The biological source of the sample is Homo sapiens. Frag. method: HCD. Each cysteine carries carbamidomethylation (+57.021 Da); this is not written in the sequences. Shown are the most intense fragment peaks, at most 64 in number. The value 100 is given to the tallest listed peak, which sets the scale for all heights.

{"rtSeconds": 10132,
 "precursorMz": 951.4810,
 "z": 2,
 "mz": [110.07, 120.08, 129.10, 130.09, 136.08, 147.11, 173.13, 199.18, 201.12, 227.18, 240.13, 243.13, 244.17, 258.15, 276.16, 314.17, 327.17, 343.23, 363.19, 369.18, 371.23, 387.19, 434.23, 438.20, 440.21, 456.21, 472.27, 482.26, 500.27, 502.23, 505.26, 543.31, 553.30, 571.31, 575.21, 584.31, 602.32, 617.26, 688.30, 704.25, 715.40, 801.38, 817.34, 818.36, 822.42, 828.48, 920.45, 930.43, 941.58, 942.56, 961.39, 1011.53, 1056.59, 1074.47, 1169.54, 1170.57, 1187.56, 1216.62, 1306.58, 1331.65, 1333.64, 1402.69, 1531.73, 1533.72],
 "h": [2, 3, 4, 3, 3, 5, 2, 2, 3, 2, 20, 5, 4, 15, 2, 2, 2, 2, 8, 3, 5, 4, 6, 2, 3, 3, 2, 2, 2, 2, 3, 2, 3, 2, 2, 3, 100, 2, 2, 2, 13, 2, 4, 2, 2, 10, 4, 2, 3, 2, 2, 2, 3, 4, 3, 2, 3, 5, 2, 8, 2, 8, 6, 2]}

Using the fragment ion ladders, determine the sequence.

The precursor, m/z 951.4810 with charge state 2+, has neutral mass 1900.947 Da.

From a start of water plus a proton (19.018), the y ions read from the C-terminal end:
y1 147.11: +128.09 = K
y2 276.16: +129.05 = E
y3 363.19: +87.03 = S
y4 434.23: +71.04 = A
y5 505.26: +71.03 = A
y6 602.32: +97.06 = P
y7 715.40: +113.08 = L/I
y8 828.48: +113.08 = L/I
y10 1056.59: +228.11 = perhaps D + L/I, or E + V, or M + P (order unknown)
y11 1216.62: +160.03 = C(+57.02)
y12 1331.65: +115.03 = D
y13 1402.69: +71.04 = A
y14 1531.73: +129.04 = E
What is left from the last y ion to MH+: 370.22 = a gap (residues unknown)

b series | from N-terminus | start H+ (1.007):
b? 258.15: +257.14 = perhaps E + K, or R + T (order unknown)
b? 371.23: +113.08 = L/I
b? 500.27: +129.04 = E
b? 571.31: +71.04 = A
b? 961.39: +390.08 = a gap (residues unknown)
b? 1074.47: +113.08 = L/I
b? 1187.56: +113.09 = L/I

Given the precursor mass, the b ion at 961.39 and the y ion at 1056.59 break bonds that are 115.02 apart: D

Result: <gap 257.14>LEADCDLLLPAASEK, incomplete where a mass is shown. Any L could be I.

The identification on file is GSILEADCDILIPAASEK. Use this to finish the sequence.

Gap 257.14 -> GSI (257.138)
Calculated mass 1900.945 Da; observed 1900.947 Da.

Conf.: high
Identified fragments: 147.11 [y1], 276.16 [y2], 363.19 [y3], 434.23 [y4], 505.26 [y5], 602.32 [y6], 715.40 [y7], 828.48 [y8], 1056.59 [y10], 1216.62 [y11], 1331.65 [y12], 1402.69 [y13], 1531.73 [y14], 258.15 [b3], 371.23 [b4], 500.27 [b5], 571.31 [b6], 961.39 [b9], 1074.47 [b10], 1187.56 [b11], 129.10 [y1-H2O], 130.09 [y1-NH3], 584.31 [y6-H2O], 240.13 [b3-H2O], 482.26 [b5-H2O], 553.30 [b6-H2O], 1169.54 [b11-H2O], 343.23 [a4], 472.27 [a5], 543.31 [a6], 173.13 [int. SI-CO], 199.18 [int. IL-CO], 201.12 [int. SI], 227.18 [int. IL], 243.13 [int. LE], 314.17 [int. LEA], 327.17 [int. PAAS], 456.21 [int. PAASE], 502.23 [int. CDIL]